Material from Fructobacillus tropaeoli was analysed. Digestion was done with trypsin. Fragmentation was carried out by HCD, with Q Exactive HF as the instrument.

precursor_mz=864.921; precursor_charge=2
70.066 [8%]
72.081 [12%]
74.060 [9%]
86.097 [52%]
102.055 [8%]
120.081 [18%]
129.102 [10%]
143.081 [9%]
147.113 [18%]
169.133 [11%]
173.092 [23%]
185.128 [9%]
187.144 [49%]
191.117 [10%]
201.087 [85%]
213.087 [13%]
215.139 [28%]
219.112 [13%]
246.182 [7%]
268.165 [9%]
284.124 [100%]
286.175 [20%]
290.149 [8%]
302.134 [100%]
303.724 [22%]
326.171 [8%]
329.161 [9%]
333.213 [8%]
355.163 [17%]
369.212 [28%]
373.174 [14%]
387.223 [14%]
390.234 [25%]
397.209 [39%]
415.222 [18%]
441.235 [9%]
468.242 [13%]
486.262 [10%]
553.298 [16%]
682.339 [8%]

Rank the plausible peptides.
#1 AETIAFADLDEYGSVK	99%

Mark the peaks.
72.081 imm V
74.060 imm T
86.097 imm L/I
102.055 imm E
120.081 imm F
129.102 y1-H2O
147.113 y1
173.092 a2
185.128 internal IA
187.144 internal TI-CO
191.117 internal AF-CO
201.087 b2
215.139 internal TI
219.112 internal AF
246.182 y2
268.165 internal TIA-H2O
284.124 b3-H2O
286.175 internal TIA
290.149 internal AFA
302.134 b3
333.213 y3
387.223 a4
390.234 y4
397.209 b4-H2O
415.222 b4
468.242 b5-H2O
553.298 y5
682.339 y6

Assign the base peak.
At m/z 284.124: b3-H2O, corresponding to the first 3 residues (AET), charge 1+ after loss of water.

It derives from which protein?
Ribosome-binding ATPase YchF (ychF, A0A3F3H1Q0), residues 322 to 337.